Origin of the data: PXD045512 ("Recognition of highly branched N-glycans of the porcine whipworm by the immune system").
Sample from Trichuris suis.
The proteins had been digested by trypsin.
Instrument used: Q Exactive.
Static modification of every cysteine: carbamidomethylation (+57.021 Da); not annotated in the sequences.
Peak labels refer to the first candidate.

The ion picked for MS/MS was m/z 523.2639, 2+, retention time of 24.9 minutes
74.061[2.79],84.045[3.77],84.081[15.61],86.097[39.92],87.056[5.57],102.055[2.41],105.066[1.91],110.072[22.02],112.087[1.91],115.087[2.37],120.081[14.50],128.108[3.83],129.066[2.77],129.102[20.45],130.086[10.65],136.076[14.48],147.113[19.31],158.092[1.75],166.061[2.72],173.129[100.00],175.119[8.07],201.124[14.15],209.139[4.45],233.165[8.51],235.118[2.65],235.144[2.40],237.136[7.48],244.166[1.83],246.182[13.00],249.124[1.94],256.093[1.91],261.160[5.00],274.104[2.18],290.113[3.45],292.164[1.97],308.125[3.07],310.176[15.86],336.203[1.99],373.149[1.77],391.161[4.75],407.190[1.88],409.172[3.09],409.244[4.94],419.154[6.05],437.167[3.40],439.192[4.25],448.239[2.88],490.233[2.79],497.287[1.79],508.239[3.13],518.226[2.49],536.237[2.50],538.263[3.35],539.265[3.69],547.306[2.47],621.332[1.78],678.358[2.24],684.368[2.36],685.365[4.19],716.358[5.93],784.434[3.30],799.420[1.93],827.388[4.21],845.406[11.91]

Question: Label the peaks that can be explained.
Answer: 147.113 y1 +K, 310.176 y2 +Y, 409.244 y3 +V, 716.358 y6 +GSY, 845.406 y7 +E, 201.124 b2 +SI, 129.102 y1-H2O, 130.086 y1-NH3, 292.164 y2-H2O, 827.388 y7-H2O, 173.129 a2, 256.093 internal EGS-H2O, 274.104 internal EGS, 290.113 internal GSY-H2O, 308.125 internal GSY, 407.190 internal GSYV, 437.167 internal EGSY, 84.045 imm E-H2O, 84.081 imm K-NH3, 86.097 imm L/I, 102.055 imm E, 136.076 imm Y

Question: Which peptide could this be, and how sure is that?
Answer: {"SIEGSYVYK": 0.99}
Further peaks fit a co-eluting peptide: IFVHVSDVK/2 at m/z 522.30, with 246.182 y2, 261.160 b2, 448.239 y4, 497.287 b4, 547.306 y5, 684.368 y6